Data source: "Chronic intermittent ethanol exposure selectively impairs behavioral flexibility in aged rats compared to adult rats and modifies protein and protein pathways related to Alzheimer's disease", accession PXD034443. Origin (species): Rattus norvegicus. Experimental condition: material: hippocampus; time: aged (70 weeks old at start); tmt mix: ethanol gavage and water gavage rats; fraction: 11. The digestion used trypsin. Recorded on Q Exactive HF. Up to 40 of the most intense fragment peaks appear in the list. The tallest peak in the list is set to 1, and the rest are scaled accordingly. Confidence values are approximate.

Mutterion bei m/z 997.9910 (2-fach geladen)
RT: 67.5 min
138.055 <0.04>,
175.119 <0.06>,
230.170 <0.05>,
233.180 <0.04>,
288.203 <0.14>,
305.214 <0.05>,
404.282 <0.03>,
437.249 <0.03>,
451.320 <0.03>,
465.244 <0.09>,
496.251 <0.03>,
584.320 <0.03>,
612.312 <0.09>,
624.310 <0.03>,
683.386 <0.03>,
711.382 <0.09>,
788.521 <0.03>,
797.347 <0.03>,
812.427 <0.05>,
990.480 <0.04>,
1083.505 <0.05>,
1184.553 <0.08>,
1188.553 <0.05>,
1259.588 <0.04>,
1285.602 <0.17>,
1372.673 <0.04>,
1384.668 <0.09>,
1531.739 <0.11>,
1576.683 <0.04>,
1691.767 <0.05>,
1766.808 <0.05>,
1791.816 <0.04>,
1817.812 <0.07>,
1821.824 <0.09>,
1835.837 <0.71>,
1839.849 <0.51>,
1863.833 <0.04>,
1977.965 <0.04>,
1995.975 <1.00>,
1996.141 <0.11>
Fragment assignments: y1 at 175.119, y4 at 496.251, y5 at 624.310, b1 at 465.244, b2 at 612.312, b3 at 711.382, b4 at 812.427, a1 at 437.249, a2 at 584.320, a3 at 683.386, cleaved tag at 305.214
Sequence: [+304.2071]-C[+57.0215]FVTTNC[+57.0215]ALQFSSR (90%)
Mods: a TMTpro tag on the N-terminus, carbamidomethylation on C1 and carbamidomethylation on C7 | Chemical formula: C79[13C]7H136N22[15N]2O26S2 | Monoisotopic mass: 1993.9675 Da | Precursor mass error: -0.0 ppm | Matched intensity: 14% | Bond coverage: 7 of 13 | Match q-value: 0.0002 | Protein: DnaJ homolog subfamily C member 11 (Dnajc11, A6IUF7) | Position in protein: 235-248 | Precursor neutral mass: 1993.967 Da